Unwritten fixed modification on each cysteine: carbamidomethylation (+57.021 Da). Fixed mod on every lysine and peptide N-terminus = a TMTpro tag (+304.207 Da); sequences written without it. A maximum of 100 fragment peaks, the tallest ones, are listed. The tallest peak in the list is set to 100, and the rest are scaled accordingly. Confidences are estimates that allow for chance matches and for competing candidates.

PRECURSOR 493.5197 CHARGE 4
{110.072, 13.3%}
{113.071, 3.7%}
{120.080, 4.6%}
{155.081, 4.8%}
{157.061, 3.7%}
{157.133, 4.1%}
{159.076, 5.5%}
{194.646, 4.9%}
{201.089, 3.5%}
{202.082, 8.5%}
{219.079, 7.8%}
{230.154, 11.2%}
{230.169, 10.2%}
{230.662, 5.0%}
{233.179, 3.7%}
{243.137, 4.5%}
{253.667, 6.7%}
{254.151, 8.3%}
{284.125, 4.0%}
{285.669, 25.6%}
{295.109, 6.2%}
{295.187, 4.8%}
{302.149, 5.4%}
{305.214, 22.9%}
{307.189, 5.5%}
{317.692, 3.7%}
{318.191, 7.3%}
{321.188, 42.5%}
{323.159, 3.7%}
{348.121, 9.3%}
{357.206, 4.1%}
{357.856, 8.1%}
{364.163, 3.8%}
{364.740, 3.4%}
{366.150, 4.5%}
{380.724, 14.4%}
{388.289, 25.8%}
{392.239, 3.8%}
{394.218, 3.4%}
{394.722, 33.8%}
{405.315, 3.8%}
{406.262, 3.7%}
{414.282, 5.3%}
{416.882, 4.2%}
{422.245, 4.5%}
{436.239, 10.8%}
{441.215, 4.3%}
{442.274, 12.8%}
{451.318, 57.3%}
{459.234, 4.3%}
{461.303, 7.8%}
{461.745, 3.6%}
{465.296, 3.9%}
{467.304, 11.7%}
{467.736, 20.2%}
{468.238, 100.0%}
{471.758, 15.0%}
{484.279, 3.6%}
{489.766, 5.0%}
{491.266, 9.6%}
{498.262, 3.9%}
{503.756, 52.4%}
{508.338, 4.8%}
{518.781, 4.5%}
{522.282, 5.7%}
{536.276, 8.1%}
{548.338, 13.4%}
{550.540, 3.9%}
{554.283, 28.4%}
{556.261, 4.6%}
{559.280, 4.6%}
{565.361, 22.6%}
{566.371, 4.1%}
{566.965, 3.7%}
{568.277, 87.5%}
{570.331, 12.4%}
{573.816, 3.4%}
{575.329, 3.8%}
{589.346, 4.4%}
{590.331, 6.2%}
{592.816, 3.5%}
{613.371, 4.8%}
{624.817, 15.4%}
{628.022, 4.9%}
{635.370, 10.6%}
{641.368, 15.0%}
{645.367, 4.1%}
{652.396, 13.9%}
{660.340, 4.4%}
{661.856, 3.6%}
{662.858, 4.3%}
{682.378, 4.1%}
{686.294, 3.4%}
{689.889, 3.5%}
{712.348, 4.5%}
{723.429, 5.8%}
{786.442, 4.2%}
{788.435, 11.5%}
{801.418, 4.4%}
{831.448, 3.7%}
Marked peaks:
451.318  y1 +K
565.361  y2 +N
652.396  y3 +S
723.429  y4 +A
442.274  b1 +H
570.331  b2 +Q
285.669  b2++
641.368  b3 +A
321.188  b3++
788.435  b4 +F
394.722  b4++
468.238  b5++ +M[Oxidation]
503.756  b6++ +A
568.277  b7++ +E
624.817  b8++ +L
660.340  b9++ +A
548.338  y2-NH3
635.370  y3-NH3
317.692  y3-H2O++
318.191  y3-NH3++
459.234  b5-H2O++
414.282  a1
613.371  a3
159.076  internal AS
202.082  internal SN
219.079  internal M[Oxidation]A
295.109  internal FM[Oxidation]
348.121  internal M[Oxidation]AE
366.150  internal AFM[Oxidation]
110.072  imm(H)
120.080  imm(F)
305.214  tag ion
Peptide: HQAFM[Oxidation]AELASNK
Confidence: 0.99
Monoisotopic mass: 1970.0541 Da
Source protein: Spectrin beta chain, non-erythrocytic 1 (SPTBN1, Q01082)
Protein positions: 1316-1327
Taxon: Homo sapiens
Precursor neutral mass: 1970.050 Da
Residues whose order the peaks leave open: none

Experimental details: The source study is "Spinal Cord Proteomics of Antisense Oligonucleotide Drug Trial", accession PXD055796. In terms of species, the sample is from Homo sapiens. Sample conditions: run type: fraction series; material: spinal cord tissue; extract: high-pH reversed-phase peptide fraction; fraction: 87. Digestion enzyme: trypsin. Run on Orbitrap Astral, fragmented with HCD.